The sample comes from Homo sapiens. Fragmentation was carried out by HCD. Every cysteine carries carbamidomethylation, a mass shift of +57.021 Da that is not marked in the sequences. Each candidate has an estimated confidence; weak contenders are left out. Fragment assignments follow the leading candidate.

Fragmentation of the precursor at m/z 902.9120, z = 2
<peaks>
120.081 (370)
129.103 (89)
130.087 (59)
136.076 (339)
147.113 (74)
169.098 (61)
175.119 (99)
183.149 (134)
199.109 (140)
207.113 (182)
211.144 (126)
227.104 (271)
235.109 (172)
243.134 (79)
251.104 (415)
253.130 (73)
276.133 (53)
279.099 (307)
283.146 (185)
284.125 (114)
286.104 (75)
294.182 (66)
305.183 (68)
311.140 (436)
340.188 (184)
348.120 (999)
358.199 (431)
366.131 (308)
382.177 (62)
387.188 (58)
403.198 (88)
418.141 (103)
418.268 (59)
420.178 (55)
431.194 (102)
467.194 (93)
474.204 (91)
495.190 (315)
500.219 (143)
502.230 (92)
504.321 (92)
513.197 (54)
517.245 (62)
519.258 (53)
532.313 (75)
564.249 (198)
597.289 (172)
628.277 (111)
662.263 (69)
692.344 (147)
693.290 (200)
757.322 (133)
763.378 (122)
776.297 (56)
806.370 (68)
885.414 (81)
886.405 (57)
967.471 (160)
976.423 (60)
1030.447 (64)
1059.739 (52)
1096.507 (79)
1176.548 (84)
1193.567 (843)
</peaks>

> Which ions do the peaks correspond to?
147.11	y1 +K
305.18	y3 +SA
418.27	y4 +L
532.31	y5 +N
692.34	y6 +C
763.38	y7 +A
967.47	y9 +GF
1096.51	y10 +E
1193.57	y11 +P
597.29	y11²⁺
279.10	b2 +DY
366.13	b3 +S
513.20	b4 +F
129.10	y1-H2O
130.09	y1-NH3
1176.55	y11-NH3
348.12	b3-H2O
495.19	b4-H2O
251.10	a2
199.11	internal-PE-CO
207.11	internal-SF-CO
227.10	internal-PE
235.11	internal-SF
276.13	internal-GFA
284.13	internal-PEG
431.19	internal-PEGF
502.23	internal-PEGFA
662.26	internal-PEGFAC
120.08	imm(F)
136.08	imm(Y)

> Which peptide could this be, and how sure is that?
DYSFVPEGFACNLSAK (confidence 99%)

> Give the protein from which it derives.
Myosin-binding protein C, cardiac-type (MYBPC3, Q14896), residues 613 to 628.